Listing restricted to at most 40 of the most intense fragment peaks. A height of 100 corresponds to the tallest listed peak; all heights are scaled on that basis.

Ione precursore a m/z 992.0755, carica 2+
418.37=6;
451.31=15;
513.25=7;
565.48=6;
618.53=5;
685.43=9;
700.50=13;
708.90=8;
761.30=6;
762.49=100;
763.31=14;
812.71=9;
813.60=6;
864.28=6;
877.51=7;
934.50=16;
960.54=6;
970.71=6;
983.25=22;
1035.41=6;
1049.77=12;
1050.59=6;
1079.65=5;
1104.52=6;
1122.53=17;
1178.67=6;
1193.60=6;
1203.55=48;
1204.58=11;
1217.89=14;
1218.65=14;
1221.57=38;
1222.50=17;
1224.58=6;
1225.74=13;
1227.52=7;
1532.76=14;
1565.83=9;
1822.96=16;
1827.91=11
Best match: [TMTpro]-IMQQETSVPTLK[TMTpro] (99%)
Bonds covered: 7 of 11
Peak annotations: {"451.31": "y(1)", "762.49": "y(4)", "1049.77": "y(7)", "1178.67": "y(8)", "1565.83": "y(11)", "418.37": "b(1)", "934.50": "b(5)", "1035.41": "b(6)", "1122.53": "b(7)", "1221.57": "b(8)", "1532.76": "b(11)", "708.90": "y(10)-H2O 2+", "1104.52": "b(7)-H2O", "1203.55": "b(8)-H2O", "1193.60": "a(8)", "983.25": "parent-H2O 2+", "763.31": "y(4) isotope", "1050.59": "y(7) isotope", "1222.50": "b(8) isotope"}

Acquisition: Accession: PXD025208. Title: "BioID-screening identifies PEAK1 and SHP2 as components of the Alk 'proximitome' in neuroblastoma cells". The sample analysed here came from Homo sapiens. The protease here was trypsin. Acquired on Orbitrap Fusion Lumos with CID. Low-resolution MS/MS; allow 0.5 m/z on fragment masses.